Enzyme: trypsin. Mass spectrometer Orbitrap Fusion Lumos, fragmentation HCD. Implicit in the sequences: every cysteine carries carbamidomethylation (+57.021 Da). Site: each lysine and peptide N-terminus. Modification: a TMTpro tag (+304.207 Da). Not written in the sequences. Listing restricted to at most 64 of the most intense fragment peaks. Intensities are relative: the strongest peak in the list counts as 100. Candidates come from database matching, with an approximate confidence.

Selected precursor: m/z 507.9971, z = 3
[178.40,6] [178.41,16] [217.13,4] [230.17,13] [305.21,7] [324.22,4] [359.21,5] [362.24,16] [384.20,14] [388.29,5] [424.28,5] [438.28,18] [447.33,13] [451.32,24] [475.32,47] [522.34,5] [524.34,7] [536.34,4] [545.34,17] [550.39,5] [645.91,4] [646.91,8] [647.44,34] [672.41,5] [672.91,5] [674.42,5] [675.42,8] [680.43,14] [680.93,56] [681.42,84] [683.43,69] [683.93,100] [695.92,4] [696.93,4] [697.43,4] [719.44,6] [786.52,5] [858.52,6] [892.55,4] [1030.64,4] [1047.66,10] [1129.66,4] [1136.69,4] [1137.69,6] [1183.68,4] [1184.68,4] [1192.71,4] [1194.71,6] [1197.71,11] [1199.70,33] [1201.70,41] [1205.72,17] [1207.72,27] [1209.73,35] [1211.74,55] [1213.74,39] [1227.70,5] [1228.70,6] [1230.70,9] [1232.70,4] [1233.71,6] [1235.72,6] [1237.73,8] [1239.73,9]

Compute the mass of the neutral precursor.
Take the m/z, subtract 1.00728, multiply what remains by 3, and you get 1520.969 Da.

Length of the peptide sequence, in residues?
8 residues.

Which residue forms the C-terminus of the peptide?
Lysine (K)

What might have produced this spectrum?
GIPFRPVK
Match confidence: very high

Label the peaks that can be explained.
[(305.21, "whole tag"), (324.22, "y3++"), (362.24, "b1"), (438.28, "b5++"), (447.33, "a2"), (451.32, "y1"), (475.32, "b2"), (524.34, "y6++"), (536.34, "b7++"), (550.39, "y2"), (647.44, "y3"), (719.44, "b4"), (786.52, "y4-NH3"), (858.52, "b5-NH3"), (1030.64, "y6-NH3"), (1047.66, "y6")]

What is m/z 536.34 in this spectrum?
You are looking at b7++ at m/z 536.34, which corresponds to the first 7 residues (GIPFRPV), charge 2+.

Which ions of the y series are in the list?
y1, y2, y3 and y6.

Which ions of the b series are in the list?
b1, b2, b4, b5 and b7.

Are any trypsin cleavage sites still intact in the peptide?
None.